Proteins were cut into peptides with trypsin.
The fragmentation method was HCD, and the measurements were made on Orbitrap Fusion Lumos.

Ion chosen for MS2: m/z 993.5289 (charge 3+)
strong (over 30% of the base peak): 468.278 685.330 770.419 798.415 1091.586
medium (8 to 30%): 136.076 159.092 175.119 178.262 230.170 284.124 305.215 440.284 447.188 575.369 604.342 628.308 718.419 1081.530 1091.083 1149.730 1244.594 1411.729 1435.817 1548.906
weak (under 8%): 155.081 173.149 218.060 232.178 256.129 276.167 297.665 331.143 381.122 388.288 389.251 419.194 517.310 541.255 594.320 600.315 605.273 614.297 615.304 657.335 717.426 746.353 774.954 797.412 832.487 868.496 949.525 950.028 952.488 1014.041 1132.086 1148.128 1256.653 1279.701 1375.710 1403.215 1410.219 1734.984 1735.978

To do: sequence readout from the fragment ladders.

Precursor m/z = 993.5289, charge = 3+, neutral mass = 2977.565 Da.

Reading the y ions from the C-terminus, with water plus a proton (19.018) as the start:
y1 175.119: +156.101 = R
y2 276.167: +101.048 = T
y3 389.251: +113.084 = L/I
y4 517.310: +128.059 = Q
y5 604.342: +87.032 = S
y6 717.426: +113.084 = L/I
y7 1149.730: +432.304 = K(+304.21)
y? 1435.817: +286.087 = a gap, not read here
y? 1548.906: +113.089 = L/I
y? 1734.984: +186.078 = W
What is left from the last y ion to MH+: 1243.59 = a gap, not read here

b series, N-terminal end first, starting from the mass of a proton (1.007):
b1 468.278: +467.271 = Y with the terminal +304.21
b2 628.308: +160.030 = C(+57.02)
b3 685.330: +57.022 = G
b4 798.415: +113.085 = L/I
b6 952.488: +154.073 = tentatively G + P, order unknown
b7 1081.530: +129.042 = E
b8 1244.594: +163.064 = Y

Reading, N- to C-terminus: [+304.2071]-YC[+57.0215]GL{154.073}EYWL{286.087}K[+304.2071]LSQLTR (unresolved stretches are given as masses). Each L may be isoleucine.

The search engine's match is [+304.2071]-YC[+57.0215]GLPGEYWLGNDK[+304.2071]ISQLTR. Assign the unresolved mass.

Gap 154.073 -> PG (154.074)
Gap 286.087 -> GND (286.091)
Calculated mass 2977.562 Da; observed 2977.565 Da.

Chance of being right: 99%
Labelled peaks:
798.42,b4
685.33,b3
770.42,a4
468.28,b1
1091.59,y16²⁺ 13C
284.12,PGE internal
159.09,imm(W)
1435.82,y10
305.22,cleaved tag
1081.53,b7
1091.08,y16²⁺
175.12,y1
1149.73,y7
604.34,y5
575.37,y7²⁺
628.31,b2
440.28,a1
136.08,imm(Y)
1244.59,b8
447.19,PGEY internal
718.42,y10²⁺
1548.91,y11
950.03,y13²⁺ 13C
717.43,y6
1735.98,y12 13C
276.17,y2
600.32,a2
155.08,PG internal
517.31,y4
331.14,C[+57.0215]GL internal
218.06,C[+57.0215]G internal
1734.98,y12
1014.04,y14²⁺
952.49,b6
746.35,PGEYWL internal
949.53,y13²⁺
389.25,y3
657.34,a3
774.95,y11²⁺